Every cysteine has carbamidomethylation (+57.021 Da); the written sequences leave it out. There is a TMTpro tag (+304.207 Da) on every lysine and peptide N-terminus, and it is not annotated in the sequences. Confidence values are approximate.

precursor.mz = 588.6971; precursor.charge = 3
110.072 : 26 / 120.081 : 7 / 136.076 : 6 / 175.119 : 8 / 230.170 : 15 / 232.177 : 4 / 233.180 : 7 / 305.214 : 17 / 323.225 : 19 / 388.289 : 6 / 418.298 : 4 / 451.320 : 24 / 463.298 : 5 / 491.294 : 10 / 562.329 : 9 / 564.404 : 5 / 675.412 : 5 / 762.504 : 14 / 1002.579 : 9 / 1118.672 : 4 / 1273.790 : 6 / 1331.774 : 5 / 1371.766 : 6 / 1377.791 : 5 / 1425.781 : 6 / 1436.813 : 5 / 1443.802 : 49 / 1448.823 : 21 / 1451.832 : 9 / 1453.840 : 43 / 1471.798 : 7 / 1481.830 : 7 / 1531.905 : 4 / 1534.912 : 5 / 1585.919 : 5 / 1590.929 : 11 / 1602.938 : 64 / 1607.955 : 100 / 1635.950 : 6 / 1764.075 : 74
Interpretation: WALGNRPTLK
Conf.: highly likely
Modified residues: only the fixed ones
Chemical formula: C69[13C]14H136N18[15N]4O19
Bonds covered: 6 of 9
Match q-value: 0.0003
Neutral mass: 1763.069 Da
Order not fixed by the main ion series: G4-R6, P7-T8
Peak assignments: 305.214 (cleaved tag), 451.320 (y1), 463.298 (a1), 491.294 (b1), 562.329 (b2), 564.404 (y2), 675.412 (b3), 762.504 (y4), 1002.579 (b6), 1273.790 (y9), 1764.075 (precursor)

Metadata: The sample was prepared from Python bivittatus. Conditions of this sample: material: heart ventricle tissue; mixed: pooled feeding timepoints (TMT multiplex). Digested with trypsin. Instrument for these spectra: Q Exactive HF-X. Multiply charged fragments may be listed at their singly charged m/z, since the data were charge-deconvoluted.